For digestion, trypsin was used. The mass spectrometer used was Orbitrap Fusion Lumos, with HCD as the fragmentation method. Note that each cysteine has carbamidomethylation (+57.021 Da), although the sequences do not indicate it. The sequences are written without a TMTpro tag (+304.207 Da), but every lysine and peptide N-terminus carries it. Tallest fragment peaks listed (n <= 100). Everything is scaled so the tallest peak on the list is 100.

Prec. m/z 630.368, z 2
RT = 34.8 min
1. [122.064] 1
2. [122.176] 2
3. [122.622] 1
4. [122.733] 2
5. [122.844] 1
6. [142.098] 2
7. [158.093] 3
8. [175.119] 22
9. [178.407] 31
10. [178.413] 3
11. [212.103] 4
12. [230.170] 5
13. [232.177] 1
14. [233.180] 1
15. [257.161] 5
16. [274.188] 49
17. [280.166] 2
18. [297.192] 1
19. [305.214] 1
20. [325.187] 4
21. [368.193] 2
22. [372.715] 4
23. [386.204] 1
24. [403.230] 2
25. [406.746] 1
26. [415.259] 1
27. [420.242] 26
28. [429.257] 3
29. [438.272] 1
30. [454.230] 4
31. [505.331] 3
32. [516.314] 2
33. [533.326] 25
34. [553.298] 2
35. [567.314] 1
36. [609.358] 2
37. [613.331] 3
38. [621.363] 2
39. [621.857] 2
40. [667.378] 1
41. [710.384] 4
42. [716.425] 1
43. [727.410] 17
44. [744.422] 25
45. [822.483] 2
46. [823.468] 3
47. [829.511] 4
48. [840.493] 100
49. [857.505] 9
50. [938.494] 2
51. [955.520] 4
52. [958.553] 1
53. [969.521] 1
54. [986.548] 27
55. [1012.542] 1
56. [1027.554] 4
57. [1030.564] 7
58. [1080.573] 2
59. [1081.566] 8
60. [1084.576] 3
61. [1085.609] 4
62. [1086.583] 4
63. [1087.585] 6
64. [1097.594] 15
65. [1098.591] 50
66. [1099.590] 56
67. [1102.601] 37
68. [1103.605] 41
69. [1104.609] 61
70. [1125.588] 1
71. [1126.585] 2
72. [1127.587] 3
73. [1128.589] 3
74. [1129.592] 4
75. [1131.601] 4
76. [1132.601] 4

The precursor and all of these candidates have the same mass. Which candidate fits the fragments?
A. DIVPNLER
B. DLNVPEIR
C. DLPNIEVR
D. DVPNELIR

DLPNIEVR (C).

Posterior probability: 99%
Fragment ions: y1 at 175.12 | y2 at 274.19 | y3 at 403.23 | y4 at 516.31 | y6 at 727.41 | y7 at 840.49 | b1 at 420.24 | b2 at 533.33 | b4 at 744.42 | b5 at 857.51 | b6 at 986.55 | b7 at 1085.61 | y1-NH3 at 158.09 | y2-NH3 at 257.16 | y3-NH3 at 386.20 | y5-NH3 at 613.33 | y6-NH3 at 710.38 | y7-H2O at 822.48 | y7-NH3 at 823.47 | b6-NH3 at 969.52 | a2 at 505.33 | a4 at 716.43 | a5 at 829.51 | a6 at 958.55 | precursor-H2O 2+ at 621.36 | precursor-NH3 2+ at 621.86 | int(PN) at 212.10 | int(LPN) at 325.19 | int(LPNI) at 438.27 | int(PNIE) at 454.23 | int(PNIEV) at 553.30 | cleaved tag at 305.21